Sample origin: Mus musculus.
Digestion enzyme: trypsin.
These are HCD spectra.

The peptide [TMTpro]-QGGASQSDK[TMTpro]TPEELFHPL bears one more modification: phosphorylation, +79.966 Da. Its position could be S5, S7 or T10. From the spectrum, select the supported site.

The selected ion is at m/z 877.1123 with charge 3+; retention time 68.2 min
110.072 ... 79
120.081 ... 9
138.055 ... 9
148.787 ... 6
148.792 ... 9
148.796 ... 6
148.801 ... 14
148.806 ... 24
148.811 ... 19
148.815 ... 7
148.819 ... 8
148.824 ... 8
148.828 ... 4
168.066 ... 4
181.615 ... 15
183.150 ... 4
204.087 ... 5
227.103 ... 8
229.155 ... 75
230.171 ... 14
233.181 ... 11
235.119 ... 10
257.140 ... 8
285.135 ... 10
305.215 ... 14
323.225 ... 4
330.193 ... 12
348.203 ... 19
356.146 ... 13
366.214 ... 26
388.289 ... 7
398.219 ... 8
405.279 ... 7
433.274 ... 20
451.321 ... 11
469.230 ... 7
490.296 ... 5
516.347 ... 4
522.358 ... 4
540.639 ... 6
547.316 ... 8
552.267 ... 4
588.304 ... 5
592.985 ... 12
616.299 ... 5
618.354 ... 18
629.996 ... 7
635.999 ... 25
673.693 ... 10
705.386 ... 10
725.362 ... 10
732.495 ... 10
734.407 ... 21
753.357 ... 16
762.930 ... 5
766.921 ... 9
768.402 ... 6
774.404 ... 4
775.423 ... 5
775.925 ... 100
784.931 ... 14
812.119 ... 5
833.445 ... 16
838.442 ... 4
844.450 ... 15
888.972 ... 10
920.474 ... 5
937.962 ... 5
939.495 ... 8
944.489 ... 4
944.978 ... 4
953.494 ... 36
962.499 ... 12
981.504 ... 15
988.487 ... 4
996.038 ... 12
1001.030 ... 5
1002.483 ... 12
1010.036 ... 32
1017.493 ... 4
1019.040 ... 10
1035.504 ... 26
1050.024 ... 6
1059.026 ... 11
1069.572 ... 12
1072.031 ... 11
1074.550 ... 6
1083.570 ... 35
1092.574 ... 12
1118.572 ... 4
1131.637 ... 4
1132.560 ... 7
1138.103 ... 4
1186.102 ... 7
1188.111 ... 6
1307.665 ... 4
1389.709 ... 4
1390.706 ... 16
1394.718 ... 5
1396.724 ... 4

Judged by b9++ at 734.407, b7 at 920.474 and b8 at 1035.504, the fit is to T10 and not to S7. When tested against b9++ at 734.407, b6 at 833.445 and b8 at 1035.504, the placement at T10 holds and the placement at S5 does not. T10 bears the modification, and the peptide is [TMTpro]-QGGASQSDK[TMTpro]T[Phospho]PEELFHPL.

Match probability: 0.99
What each peak is: 110.072 is immonium H, 120.081 is immonium F, 227.103 is internal-PE, 229.155 is y2, 235.119 is internal-HP, 257.140 is internal-FH-CO, 285.135 is internal-FH, 305.215 is tag ion, 348.203 is y3-H2O, 356.146 is internal-PEE, 366.214 is y3, 398.219 is internal-LFH, 405.279 is a1, 433.274 is b1, 469.230 is internal-PEEL, 490.296 is b2, 547.316 is b3, 616.299 is internal-PEELF, 618.354 is b4, 705.386 is b5, 734.407 is b9++, 753.357 is internal-PEELFH, 775.925 is b10-H3PO4++, 833.445 is b6, 844.450 is precursor-H3PO4+++, 888.972 is b12-H3PO4++, 920.474 is b7, 937.962 is b12++, 953.494 is b13-H3PO4++, 981.504 is y8, 1002.483 is b13++, 1010.036 is b14-H3PO4++, 1017.493 is b8-H2O, 1035.504 is b8, 1050.024 is b14-H2O++, 1059.026 is b14++, 1083.570 is b15-H3PO4++, 1132.560 is b15++